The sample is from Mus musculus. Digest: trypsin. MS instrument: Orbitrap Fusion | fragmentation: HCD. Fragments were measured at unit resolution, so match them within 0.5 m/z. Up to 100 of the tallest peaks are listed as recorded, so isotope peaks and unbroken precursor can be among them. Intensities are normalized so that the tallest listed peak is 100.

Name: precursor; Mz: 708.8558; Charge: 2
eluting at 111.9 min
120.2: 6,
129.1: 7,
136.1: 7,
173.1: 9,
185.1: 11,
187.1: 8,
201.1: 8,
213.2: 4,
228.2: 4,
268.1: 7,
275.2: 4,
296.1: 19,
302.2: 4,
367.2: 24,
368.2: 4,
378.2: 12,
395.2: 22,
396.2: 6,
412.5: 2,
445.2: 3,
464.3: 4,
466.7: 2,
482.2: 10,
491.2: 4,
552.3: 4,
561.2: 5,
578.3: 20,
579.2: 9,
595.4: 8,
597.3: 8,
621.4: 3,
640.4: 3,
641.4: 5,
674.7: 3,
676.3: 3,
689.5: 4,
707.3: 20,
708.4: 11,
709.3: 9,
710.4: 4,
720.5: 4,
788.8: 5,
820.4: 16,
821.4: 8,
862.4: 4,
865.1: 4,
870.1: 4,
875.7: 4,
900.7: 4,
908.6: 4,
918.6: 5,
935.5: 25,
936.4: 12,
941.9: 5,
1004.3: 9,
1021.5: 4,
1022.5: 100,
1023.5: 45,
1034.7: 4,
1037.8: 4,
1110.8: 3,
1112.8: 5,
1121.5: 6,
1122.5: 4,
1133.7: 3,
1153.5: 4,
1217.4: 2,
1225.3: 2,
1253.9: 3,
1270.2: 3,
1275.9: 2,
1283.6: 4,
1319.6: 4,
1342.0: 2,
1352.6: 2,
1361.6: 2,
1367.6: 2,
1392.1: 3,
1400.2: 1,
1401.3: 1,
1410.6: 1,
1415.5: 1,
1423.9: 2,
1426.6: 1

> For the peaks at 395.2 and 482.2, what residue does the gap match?
A gap of 87.0 fits serine (S), residue mass 87.0.

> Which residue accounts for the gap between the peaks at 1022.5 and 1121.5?
The peaks are 99.0 apart, matching valine (V) with residue mass 99.1.

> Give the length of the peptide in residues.
A total of 14 residues.

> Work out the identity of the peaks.
y10 (1022.5), y10 isotope (1023.5), y9 (935.5), a4 (367.2), b4 (395.2), y6 (578.3), b3 (296.1), y8 (820.4), y9 isotope (936.4), y4 or b4-NH3 (378.2), b5 (482.2), y2-NH3 (201.1), b6 (597.3), a3 (268.1), y1-H2O (129.1), b4 isotope (396.2), y11 (1121.5), y5 (491.2), b5-H2O (464.3), b10-H2O (1021.5), y11 isotope (1122.5), y3 (275.2)

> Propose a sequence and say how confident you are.
(-17.03)-QALVSDLESICGAK
Probability: 99%
Could also be: none found

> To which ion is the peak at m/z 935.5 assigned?
The peak at m/z 935.5 is y9: the last 9 residues (DLESICGAK), charge 1+.

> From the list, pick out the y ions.
y3, y5, y6, y8, y9, y10 and y11.